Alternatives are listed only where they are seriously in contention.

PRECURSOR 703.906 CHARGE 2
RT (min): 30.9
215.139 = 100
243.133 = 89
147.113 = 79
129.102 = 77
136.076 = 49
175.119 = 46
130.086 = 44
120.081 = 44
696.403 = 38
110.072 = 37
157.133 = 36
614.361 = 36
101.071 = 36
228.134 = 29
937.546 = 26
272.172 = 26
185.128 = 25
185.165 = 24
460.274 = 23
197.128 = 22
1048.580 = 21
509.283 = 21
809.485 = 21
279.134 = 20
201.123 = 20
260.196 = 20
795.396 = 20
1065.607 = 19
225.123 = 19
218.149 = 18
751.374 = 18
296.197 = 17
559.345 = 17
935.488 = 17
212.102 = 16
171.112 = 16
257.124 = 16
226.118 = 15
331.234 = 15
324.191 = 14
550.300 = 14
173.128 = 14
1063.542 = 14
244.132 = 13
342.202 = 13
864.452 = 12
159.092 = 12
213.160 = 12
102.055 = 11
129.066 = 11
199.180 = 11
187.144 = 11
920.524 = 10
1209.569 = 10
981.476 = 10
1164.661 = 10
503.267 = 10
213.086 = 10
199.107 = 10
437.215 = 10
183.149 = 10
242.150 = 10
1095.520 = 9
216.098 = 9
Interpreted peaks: 147.113 (y1 +K); 260.196 (y2 +L); 331.234 (y3 +A); 460.274 (y4 +E); 559.345 (y5 +V); 696.403 (y6 +H); 809.485 (y7 +I); 937.546 (y8 +Q); 1065.607 (y9 +Q); 243.133 (b2 +EL); 342.202 (b3 +V); 129.102 (y1-H2O); 130.086 (y1-NH3); 920.524 (y8-NH3); 1048.580 (y9-NH3); 225.123 (b2-H2O); 324.191 (b3-H2O); 102.055 (a1); 215.139 (a2); 157.133 (int. AL-CO); 185.128 (int. AL); 185.165 (int. LV-CO); 213.160 (int. LV); 228.134 (int. VQ); 242.150 (int. QI); 257.124 (int. QQ); 437.215 (int. HVEA); 101.071 (immonium Q); 110.072 (immonium H)
Match: ELVQQIHVEALK 99%
Mods: none | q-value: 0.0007 | Protein match: RNA helicase (PCOR1329_LOCUS47250, A0ABN9UDF6) | Location: 311-322 | Precursor neutral mass: 1405.797 Da | Residues the ladder does not order: E1-L2

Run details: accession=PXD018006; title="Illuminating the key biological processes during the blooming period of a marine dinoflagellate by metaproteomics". This one is from Prorocentrum donghaiense. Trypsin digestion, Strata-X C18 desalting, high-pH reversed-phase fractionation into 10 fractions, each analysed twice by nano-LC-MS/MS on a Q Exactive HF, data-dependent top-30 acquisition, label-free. Conditions of this sample: material: cells (field phytoplankton); setting: coastal sea, dinoflagellate bloom area; extract: tryptic peptides, high-pH reversed-phase fraction. The proteins underwent trypsin digestion. Fragmentation was carried out by HCD, with Q Exactive HF as the instrument.